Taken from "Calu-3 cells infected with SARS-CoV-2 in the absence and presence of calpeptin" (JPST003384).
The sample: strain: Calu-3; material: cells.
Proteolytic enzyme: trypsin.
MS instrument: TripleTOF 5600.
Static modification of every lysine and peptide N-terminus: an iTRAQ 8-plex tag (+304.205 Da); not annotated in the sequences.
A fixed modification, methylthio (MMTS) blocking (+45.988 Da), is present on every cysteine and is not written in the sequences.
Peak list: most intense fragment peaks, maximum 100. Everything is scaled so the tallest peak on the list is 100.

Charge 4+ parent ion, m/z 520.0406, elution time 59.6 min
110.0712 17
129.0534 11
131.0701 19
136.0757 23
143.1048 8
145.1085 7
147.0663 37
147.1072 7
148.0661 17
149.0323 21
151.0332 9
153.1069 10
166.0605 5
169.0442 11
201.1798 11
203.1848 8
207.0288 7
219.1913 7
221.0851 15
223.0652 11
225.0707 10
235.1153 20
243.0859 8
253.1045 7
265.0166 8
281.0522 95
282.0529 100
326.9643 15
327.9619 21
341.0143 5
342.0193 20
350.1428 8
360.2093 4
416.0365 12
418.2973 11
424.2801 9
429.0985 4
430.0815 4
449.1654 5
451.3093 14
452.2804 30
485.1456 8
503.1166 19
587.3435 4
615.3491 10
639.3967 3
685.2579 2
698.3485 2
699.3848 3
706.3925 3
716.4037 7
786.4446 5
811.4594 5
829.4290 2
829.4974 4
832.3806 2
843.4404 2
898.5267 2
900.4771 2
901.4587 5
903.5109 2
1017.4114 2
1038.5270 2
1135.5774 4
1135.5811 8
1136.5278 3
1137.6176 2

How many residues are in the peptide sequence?
A total of 12 residues.

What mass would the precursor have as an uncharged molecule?
2076.133 Da, obtained as 4 × (m/z − 1.00728).

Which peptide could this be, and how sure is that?
FYTLIPHDFGMK 0.99

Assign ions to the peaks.
110.0712 imm. H, 136.0757 imm. Y, 424.2801 a_1, 451.3093 y_1, 452.2804 b_1, 587.3435 a_2, 615.3491 b_2, 716.4037 b_3, 786.4446 y_4, 811.4594 b_4-H2O, 901.4587 y_5, 1038.5270 y_6, 1135.5811 y_7

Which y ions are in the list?
y1, y4, y5, y6 and y7.